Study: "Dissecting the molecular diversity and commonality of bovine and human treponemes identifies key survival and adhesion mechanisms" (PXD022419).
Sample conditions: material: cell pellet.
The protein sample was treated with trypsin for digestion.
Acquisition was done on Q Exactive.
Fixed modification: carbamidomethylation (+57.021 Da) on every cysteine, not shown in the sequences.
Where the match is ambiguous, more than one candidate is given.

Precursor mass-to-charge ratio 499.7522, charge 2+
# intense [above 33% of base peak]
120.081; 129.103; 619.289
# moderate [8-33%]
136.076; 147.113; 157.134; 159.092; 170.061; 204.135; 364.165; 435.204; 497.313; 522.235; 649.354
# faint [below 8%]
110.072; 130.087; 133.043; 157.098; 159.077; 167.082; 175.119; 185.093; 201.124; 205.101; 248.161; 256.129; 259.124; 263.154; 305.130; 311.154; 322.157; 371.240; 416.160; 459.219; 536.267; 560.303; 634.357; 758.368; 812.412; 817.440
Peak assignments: {"147.113": "y1", "248.161": "y2", "536.267": "y6", "649.354": "y7", "812.412": "y8", "129.103": "y1-H2O", "130.087": "y1-NH3", "322.157": "a2", "136.076": "immonium Y", "159.092": "immonium W"}
Interpretation: WYLGSGSTK 0.99
Modifications: none; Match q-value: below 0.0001; Protein: Bacterial Ig-like domain-containing protein (TPHV1_140066, A0A0B7GRQ4); Protein positions: 2218-2226; Precursor neutral mass: 997.490 Da; Stretches of unproven order: G4-S7
Probably co-isolated: VKYITGAFPSACGK/3 at m/z 500.26, with y2 204.135, y3 364.165, y4 435.204, y5 522.235, y6 619.289